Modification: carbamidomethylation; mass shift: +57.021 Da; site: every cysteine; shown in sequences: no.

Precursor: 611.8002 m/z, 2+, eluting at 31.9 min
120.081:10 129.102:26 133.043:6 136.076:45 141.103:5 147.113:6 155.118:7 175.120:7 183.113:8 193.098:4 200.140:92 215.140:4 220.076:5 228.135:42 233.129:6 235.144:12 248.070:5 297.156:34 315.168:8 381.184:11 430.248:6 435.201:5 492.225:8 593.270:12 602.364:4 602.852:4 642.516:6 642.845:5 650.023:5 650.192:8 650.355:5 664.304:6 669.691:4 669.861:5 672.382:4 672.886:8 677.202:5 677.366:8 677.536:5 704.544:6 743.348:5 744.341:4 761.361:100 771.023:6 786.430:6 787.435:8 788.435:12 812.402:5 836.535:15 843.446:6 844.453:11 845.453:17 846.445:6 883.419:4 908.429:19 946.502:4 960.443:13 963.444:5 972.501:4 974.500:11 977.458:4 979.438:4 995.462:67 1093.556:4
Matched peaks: 147.11 = y1+, 435.20 = y3+, 492.23 = y4+, 593.27 = y5+, 664.30 = y6+, 761.36 = y7+, 381.18 = y7++, 908.43 = y8+, 995.46 = y9+, 228.14 = b2+, 315.17 = b3+, 129.10 = y1-H2O+, 743.35 = y7-H2O+, 744.34 = y7-NH3+, 977.46 = y9-H2O+, 297.16 = b3-H2O+, 200.14 = a2+, 120.08 = immonium F, 133.04 = immonium C(cam)
Peptide: NISFPATGCQK
Est. probability: 99%
PTMs: only the fixed ones | Molecular formula: C52H83N15O17S | Calculated mass: 1221.5812 Da | Matched intensity: 58% | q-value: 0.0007 | From protein: Small ribosomal subunit protein eS6 (Rps6, P62754) | Neutral mass: 1221.586 Da

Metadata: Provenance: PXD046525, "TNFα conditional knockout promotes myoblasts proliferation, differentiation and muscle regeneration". The sample comes from Mus musculus. The sample: material: primary myoblasts; genotype: floxed control (Tnf flox); time: 2 days differentiation; extract: cytoplasmic protein fraction. The digesting enzyme was trypsin. Acquisition details: instrument Orbitrap Exploris 480, fragmentation HCD.